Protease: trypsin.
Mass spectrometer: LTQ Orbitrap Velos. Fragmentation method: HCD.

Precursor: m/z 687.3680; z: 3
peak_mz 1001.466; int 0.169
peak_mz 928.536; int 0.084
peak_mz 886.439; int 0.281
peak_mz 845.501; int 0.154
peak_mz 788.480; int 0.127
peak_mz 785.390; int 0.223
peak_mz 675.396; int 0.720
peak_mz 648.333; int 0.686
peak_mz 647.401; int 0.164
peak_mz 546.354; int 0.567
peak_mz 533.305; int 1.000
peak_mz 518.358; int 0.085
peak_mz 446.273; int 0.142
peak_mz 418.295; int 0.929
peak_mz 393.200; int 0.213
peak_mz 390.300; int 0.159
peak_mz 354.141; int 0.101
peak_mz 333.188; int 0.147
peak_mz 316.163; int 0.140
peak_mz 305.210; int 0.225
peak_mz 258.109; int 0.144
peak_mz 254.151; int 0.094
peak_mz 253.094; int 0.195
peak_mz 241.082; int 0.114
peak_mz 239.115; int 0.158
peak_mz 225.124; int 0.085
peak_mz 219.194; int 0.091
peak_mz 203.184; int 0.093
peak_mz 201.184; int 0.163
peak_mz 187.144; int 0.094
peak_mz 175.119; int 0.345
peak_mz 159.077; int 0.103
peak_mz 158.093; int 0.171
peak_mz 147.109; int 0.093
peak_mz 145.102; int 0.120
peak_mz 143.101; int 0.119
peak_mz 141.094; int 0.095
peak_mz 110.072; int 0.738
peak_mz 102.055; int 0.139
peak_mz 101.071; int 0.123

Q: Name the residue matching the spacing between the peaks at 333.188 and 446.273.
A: Taking the difference yields 113.085, in agreement with leucine or isoleucine (L/I), residue mass 113.084.

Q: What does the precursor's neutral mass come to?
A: The m/z less the proton mass (1.00728), all multiplied by 3, is 2059.082 Da.

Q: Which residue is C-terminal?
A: Arginine, i.e. R.

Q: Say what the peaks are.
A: y(1) = 175.119 | y(3) = 333.188 | y(4) = 446.273 | y(5) = 533.305 | y(6) = 648.333 | y(7) = 785.390 | y(7) 2+ = 393.200 | y(8) = 886.439 | y(9) = 1001.466 | b(1) = 418.295 | b(2) = 546.354 | b(3) = 675.396 | b(4) = 788.480 | b(5) = 845.501 | y(1)-NH3 = 158.093 | y(3)-NH3 = 316.163 | b(6)-H2O = 928.536 | a(1) = 390.300 | a(2) = 518.358 | a(3) = 647.401 | GT internal = 159.077 | TH internal = 239.115 | HD internal = 253.094 | QE internal = 258.109 | DTH internal = 354.141 | immonium Q = 101.071 | immonium E = 102.055 | immonium H = 110.072 | cleaved tag = 305.210

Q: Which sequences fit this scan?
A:
1. (+304.21)-IQELGTLDTHDSLGTR - 0.99

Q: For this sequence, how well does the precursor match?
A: Calculation gives m/z 687.3690, hence an error of -1.5 ppm.

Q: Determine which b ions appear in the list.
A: b1, b2, b3, b4 and b5.

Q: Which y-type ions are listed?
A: y1, y3, y4, y5, y6, y7, y8 and y9.